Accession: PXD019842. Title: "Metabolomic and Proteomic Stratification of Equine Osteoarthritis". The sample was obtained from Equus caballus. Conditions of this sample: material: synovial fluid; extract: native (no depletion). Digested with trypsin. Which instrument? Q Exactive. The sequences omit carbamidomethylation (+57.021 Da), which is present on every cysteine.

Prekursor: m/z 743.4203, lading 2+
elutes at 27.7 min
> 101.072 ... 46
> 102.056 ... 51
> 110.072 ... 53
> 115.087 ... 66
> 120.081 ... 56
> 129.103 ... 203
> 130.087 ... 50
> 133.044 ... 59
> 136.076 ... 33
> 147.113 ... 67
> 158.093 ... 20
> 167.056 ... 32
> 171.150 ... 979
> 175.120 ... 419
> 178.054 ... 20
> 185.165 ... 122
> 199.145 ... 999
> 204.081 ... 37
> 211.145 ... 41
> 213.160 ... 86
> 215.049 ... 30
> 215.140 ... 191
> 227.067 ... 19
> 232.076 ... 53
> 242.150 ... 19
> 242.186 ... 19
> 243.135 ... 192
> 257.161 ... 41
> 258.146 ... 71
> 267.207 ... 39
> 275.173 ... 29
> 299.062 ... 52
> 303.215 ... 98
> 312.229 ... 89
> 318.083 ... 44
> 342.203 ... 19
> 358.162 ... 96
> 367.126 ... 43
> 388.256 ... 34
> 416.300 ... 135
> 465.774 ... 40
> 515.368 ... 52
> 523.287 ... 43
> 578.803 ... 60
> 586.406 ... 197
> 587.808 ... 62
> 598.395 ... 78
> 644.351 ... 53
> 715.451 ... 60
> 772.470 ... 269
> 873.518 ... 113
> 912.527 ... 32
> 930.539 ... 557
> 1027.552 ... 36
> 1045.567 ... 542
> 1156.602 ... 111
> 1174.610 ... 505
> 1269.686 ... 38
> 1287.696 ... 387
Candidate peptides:
* VVIEDGTGEAVLKR (99%)
Modified residues: none; Elemental formula: C64H112N18O22; Precursor error: +4.2 ppm; Intensity explained: 84%; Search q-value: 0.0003; Protein: Complement C3 (C3, A0A9L0RG95); Protein's organism: Equus caballus; Residues the ladder does not order: none
Assignments: y1 175.120; y2 303.215; y3 416.300; y4 515.368; y5 586.406; y6 715.451; y7 772.470; y8 873.518; y9 930.539; y9²⁺ 465.774; y10 1045.567; y10²⁺ 523.287; y11 1174.610; y11²⁺ 587.808; y12 1287.696; y12²⁺ 644.351; b2 199.145; b3 312.229; y1-NH3 158.093; y9-H2O 912.527; y10-H2O 1027.552; y11-H2O 1156.602; y11-H2O²⁺ 578.803; y12-H2O 1269.686; a2 171.150; internal VI-CO 185.165; internal VI 213.160; internal IE-CO 215.140; internal LK 242.186; internal IE 243.135; internal VIE 342.203; internal IED 358.162; imm E 102.056